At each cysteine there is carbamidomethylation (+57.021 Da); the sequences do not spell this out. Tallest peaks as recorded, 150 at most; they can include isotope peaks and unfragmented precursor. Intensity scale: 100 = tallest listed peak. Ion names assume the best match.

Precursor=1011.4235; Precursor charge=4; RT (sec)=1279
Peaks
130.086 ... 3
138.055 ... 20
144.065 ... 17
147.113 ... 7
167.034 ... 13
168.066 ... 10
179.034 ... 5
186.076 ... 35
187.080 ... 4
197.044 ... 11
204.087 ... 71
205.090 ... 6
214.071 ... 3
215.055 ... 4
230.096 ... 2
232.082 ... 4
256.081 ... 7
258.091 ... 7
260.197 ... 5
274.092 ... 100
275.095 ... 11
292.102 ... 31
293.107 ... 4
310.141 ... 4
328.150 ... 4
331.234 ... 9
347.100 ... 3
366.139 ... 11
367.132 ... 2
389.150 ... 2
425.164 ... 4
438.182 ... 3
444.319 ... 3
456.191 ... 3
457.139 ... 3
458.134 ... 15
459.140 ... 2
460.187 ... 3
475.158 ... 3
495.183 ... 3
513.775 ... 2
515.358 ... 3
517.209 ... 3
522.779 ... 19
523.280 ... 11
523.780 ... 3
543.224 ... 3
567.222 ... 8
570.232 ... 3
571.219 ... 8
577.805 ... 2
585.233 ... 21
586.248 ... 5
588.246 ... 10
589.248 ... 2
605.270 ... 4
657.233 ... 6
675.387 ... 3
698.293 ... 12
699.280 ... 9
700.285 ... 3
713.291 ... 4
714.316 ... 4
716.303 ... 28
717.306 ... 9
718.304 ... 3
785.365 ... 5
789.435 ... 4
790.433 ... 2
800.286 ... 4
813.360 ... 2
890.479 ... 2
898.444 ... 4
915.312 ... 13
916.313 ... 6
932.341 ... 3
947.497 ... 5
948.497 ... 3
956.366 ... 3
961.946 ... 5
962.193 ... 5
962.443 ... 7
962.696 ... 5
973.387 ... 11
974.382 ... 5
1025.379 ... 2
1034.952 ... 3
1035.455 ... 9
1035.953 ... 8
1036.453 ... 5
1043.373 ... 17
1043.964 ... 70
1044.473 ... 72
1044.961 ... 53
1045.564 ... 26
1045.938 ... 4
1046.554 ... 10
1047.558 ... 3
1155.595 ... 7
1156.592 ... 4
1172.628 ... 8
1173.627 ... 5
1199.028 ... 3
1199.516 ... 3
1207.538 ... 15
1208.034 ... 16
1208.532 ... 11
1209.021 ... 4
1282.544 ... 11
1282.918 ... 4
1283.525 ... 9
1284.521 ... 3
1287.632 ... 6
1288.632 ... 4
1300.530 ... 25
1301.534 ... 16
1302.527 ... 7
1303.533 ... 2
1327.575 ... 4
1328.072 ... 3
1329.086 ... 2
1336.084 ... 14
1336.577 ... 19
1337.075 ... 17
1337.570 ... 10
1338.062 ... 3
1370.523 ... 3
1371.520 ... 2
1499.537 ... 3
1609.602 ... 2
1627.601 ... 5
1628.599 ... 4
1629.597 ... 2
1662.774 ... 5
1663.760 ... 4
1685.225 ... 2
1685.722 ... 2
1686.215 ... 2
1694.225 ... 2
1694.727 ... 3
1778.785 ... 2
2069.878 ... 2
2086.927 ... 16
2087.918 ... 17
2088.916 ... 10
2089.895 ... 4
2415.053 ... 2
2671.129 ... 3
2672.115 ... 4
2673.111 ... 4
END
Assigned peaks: no ion series assigned
Peptide: unidentified

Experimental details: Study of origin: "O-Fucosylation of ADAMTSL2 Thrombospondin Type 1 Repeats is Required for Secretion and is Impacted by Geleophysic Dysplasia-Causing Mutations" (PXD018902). Sample source (organism): Mus musculus. Sample conditions: strain: HEK293T (expression host); material: purified recombinant ADAMTSL2-Myc-6xHis protein. Enzymatic digestion was performed using trypsin. The instrument in this experiment was Q Exactive; ions were fragmented by HCD.